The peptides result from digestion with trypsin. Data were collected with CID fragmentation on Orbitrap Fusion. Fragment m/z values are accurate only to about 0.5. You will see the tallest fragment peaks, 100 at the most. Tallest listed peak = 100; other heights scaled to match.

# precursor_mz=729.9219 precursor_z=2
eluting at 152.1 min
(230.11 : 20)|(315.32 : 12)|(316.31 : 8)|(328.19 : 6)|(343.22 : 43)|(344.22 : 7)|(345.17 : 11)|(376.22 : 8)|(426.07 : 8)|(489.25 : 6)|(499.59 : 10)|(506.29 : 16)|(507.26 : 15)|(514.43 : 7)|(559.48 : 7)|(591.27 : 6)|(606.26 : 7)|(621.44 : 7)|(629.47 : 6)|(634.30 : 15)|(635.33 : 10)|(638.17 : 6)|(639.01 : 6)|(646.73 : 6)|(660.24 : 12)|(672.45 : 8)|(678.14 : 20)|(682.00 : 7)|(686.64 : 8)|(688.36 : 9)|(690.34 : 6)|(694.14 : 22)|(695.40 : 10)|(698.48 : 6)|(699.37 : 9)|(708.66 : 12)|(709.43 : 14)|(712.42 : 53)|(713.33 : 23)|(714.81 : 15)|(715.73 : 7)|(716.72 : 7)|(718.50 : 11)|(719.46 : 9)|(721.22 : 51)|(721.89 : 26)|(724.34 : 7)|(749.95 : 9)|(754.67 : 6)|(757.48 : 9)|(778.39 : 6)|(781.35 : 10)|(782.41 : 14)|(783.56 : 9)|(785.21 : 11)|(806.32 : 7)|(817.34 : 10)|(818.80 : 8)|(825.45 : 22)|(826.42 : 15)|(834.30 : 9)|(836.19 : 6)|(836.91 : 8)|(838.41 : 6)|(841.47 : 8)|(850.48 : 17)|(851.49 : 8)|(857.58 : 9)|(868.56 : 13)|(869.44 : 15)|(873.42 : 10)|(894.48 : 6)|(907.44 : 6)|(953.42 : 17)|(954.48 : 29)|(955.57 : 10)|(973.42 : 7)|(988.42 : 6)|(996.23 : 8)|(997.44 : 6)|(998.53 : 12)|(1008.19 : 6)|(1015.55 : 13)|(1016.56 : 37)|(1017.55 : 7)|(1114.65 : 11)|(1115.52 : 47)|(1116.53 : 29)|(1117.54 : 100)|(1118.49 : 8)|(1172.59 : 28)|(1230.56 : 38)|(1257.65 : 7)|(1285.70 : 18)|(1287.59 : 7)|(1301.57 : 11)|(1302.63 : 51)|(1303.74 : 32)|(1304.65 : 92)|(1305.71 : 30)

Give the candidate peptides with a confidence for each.
[+229.1629]-LYQFSFVGLR
Estimated probability: 99%

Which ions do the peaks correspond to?
y3 = 345.17; y5 = 591.27; y7 = 825.45; y8 = 953.42; y9 = 1116.53; b1 = 343.22; b2 = 506.29; b3 = 634.30; b4 = 781.35; b5 = 868.56; b6 = 1015.55; b7 = 1114.65; y3-NH3 = 328.19; b2-NH3 = 489.25; b5-H2O = 850.48; b6-NH3 = 998.53; a3 = 606.26; prec-H2O(2+) = 721.22; y7 M+1 = 826.42; b5-H2O M+1 = 851.49

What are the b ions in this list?
b1, b2, b3, b4, b5, b6 and b7.